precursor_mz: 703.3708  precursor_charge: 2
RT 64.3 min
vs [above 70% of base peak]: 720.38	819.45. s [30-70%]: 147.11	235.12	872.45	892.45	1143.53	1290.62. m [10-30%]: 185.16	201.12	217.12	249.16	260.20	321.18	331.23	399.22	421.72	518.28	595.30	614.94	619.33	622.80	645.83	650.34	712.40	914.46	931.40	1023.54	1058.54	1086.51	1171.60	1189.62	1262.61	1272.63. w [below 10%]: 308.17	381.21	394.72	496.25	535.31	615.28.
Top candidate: GIHTSPLGEPSLTP
Estimated confidence: high, 90%
Modified residues: none
Chemical formula: C62H100N16O21
Precursor error: +1.5 ppm
Bonds covered: 5 of 13
Organism: Bos taurus
Assignments:
217.12  y_2
308.17  b_3
496.25  b_5
892.45  b_9
1189.62  b_12
595.30  b_12++
645.83  b_13++
399.22  y_4-H2O
1058.54  b_11-H2O
1171.60  b_12-H2O
Likely co-fragmented peptide: IVDRIDSDGDGFVTTEELK (3+), giving y_1 147.11, y_2 260.20, y_4 518.28, y_5 619.33, b_6 712.40, y_6 720.38, y_7 819.45, b_8 914.46, y_9 1023.54, b_10 1086.51, b_11 1143.53

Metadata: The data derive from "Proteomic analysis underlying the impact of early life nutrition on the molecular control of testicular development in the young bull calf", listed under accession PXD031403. The material is from Bos taurus. Enzyme: trypsin. Mass spectrometer Q Exactive, fragmentation HCD.